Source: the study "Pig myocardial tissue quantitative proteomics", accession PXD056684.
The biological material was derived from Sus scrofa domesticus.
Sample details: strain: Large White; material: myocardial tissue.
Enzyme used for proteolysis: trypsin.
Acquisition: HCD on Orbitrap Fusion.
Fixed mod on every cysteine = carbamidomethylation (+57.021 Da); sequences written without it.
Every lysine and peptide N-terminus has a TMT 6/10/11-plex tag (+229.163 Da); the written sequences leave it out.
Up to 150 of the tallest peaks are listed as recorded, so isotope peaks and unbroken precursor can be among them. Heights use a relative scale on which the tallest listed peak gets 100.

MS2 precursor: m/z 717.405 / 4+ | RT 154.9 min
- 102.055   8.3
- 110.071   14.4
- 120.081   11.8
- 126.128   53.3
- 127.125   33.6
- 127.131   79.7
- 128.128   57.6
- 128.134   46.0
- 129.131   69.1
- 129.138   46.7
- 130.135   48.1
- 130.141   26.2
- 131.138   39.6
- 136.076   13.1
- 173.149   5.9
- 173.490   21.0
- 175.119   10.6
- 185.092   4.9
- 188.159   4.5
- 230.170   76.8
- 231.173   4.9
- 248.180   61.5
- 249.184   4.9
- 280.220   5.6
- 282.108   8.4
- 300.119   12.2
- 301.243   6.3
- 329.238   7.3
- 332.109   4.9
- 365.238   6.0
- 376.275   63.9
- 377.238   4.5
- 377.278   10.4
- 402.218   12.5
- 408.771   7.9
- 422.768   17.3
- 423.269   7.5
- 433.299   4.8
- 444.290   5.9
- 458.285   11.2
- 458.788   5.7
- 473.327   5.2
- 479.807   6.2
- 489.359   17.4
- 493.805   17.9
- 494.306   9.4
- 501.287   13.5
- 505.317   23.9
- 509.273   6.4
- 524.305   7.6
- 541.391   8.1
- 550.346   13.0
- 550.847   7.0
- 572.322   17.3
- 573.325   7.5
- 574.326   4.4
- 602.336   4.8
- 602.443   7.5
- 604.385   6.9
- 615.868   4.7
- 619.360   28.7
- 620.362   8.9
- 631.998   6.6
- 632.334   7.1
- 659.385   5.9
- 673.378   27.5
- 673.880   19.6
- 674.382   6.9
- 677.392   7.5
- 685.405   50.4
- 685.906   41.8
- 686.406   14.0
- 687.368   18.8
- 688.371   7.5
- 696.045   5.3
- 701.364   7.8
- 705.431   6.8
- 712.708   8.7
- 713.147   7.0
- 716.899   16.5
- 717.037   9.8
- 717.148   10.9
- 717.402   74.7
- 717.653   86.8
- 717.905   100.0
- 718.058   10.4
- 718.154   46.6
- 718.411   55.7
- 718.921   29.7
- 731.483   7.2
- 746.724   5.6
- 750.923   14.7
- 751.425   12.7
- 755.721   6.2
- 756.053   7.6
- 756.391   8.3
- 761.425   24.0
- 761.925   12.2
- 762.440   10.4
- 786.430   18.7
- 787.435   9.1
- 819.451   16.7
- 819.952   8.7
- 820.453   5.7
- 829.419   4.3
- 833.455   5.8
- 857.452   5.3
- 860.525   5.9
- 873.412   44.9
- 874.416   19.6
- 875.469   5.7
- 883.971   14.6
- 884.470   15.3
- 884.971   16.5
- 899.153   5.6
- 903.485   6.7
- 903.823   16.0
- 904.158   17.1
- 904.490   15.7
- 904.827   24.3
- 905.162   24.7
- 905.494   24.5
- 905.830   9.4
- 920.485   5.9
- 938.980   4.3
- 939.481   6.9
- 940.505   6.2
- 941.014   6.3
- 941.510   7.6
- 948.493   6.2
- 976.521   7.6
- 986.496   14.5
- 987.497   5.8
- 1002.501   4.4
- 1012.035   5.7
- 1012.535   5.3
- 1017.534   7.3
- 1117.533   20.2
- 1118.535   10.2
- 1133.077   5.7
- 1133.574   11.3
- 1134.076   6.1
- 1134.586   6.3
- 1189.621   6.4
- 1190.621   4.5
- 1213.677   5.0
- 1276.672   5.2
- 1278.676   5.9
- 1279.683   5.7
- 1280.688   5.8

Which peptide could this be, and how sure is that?
KQEAAIMDYNRDIEEILK (confidence 0.99)

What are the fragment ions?
102.055  E immonium
126.128  reporter
127.125  reporter
127.131  reporter
128.128  reporter
128.134  reporter
129.131  reporter
129.138  reporter
130.135  reporter
130.141  reporter
131.138  reporter
136.076  Y immonium
230.170  intact tag
231.173  intact tag isotope
376.275  y1
377.278  y1 isotope
422.768  b3++
423.269  b3++ isotope
458.285  b4++
458.788  b4++ isotope
489.359  y2
493.805  b5++
494.306  b5++ isotope
550.346  b6++
550.847  b6++ isotope
602.443  y3
615.868  b7++
631.998  b12+++
632.334  b12+++ isotope
673.378  b8++
673.880  b8++ isotope
674.382  b8++ 2nd isotope
712.708  b14+++
713.147  precursor-NH3++++
717.402  precursor++++
717.653  precursor++++ isotope
717.905  precursor++++ 2nd isotope
718.154  precursor++++ 3rd isotope
731.483  y4
755.721  b15+++
756.053  b15+++ isotope
756.391  b15+++ 2nd isotope
761.425  y10++
761.925  y10++ isotope
860.525  y5
938.980  b12-NH3++
939.481  b12-NH3++ isotope
976.521  y14++
1012.035  y15++
1012.535  y15++ isotope
1133.077  b15++
1133.574  b15++ isotope
1134.076  b15++ 2nd isotope
1134.586  b15++ 3rd isotope
1189.621  b16++

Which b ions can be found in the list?
b3, b4, b5, b6, b7, b8, b12, b14, b15 and b16.

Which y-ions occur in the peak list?
y1, y2, y3, y4, y5, y10, y14 and y15.

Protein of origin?
Laminin subunit gamma-1 (LAMC1, A0A8D0REQ7), residues 1566 to 1583.